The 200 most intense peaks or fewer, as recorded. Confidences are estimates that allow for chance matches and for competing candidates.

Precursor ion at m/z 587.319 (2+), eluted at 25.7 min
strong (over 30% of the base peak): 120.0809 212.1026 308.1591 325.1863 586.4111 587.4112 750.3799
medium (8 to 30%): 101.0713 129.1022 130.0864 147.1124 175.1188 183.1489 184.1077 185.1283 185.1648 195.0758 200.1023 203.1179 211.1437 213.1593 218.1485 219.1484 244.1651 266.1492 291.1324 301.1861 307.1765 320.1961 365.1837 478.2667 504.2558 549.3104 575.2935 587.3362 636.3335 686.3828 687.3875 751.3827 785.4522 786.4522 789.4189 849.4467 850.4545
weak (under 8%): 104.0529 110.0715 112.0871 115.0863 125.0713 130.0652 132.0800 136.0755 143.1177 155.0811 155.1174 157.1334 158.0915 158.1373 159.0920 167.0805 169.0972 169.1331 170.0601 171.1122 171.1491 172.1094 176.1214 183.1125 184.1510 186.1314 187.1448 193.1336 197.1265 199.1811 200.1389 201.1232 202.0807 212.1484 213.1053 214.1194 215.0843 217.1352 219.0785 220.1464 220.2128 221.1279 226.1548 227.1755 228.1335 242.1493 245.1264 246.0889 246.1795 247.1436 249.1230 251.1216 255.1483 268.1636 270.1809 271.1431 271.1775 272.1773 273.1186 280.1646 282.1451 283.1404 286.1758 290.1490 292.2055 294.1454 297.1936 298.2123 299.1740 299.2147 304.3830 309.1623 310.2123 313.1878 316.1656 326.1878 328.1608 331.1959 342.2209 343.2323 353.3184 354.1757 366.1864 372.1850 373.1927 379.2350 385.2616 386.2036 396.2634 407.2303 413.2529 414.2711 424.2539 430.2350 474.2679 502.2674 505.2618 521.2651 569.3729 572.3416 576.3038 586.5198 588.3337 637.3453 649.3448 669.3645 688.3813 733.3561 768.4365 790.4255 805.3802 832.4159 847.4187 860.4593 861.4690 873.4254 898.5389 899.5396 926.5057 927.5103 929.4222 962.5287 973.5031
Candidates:
* NPLVNSAIM[+15.9949]AK, firm, 99%
Mods: oxidation on M9
Molecular formula: C50H88N14O16S
Share of listed intensity explained: 39%
Backbone bonds with an ion: 9 of 10
Protein: Large ribosomal subunit protein uL4 C-terminal domain-containing protein (PCOR1329_LOCUS39565, A0ABN9TIZ3)
Location: 114-124
Precursor neutral mass: 1172.623 Da
Identified fragments: 325.1863 -> b3 | 308.1591 -> b3-17 | 212.1026 -> b2 | 750.3799 -> y7 | 129.1022 -> y1-18 | 849.4467 -> y8 | 686.3828 -> y7-64 | 785.4522 -> y8-64 | 365.1837 -> y3 | 147.1124 -> y1 | 195.0758 -> b2-17 | 307.1765 -> b3-18 | 850.4545 -> y8 iso1 | 184.1077 -> a2 | 636.3335 -> y6 | 301.1861 -> y3-64 | 751.3827 -> y7 iso1 | 786.4522 -> y8-64 iso1 | 478.2667 -> y4 | 130.0864 -> y1-17 | 218.1485 -> y2 | 549.3104 -> y5 | 687.3875 -> y7-64 iso1 | 962.5287 -> y9 | 273.1186 -> int. NSA | 572.3416 -> y6-64 | 326.1878 -> b3 iso1 | 310.2123 -> int. PLV | 424.2539 -> b4 | 297.1936 -> a3 | 386.2036 -> int. NSAI | 733.3561 -> y7-17 | 407.2303 -> b4-17 | 104.0529 -> M immonium | 200.1389 -> y2-18 | 414.2711 -> y4-64 | 309.1623 -> b3-17 iso1 | 372.1850 -> int. VNSA | 832.4159 -> y8-17 | 201.1232 -> y2-17 | 213.1053 -> b2 iso1 | 521.2651 -> b5-17 | 366.1864 -> y3 iso1

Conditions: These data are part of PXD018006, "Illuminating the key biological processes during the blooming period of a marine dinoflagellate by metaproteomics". Species sampled: Prorocentrum donghaiense. Sample conditions: material: cells (field phytoplankton); setting: coastal sea, dinoflagellate bloom area; extract: tryptic peptides, high-pH reversed-phase fraction. Digestion enzyme: trypsin. Which instrument and fragmentation? Q Exactive HF and HCD.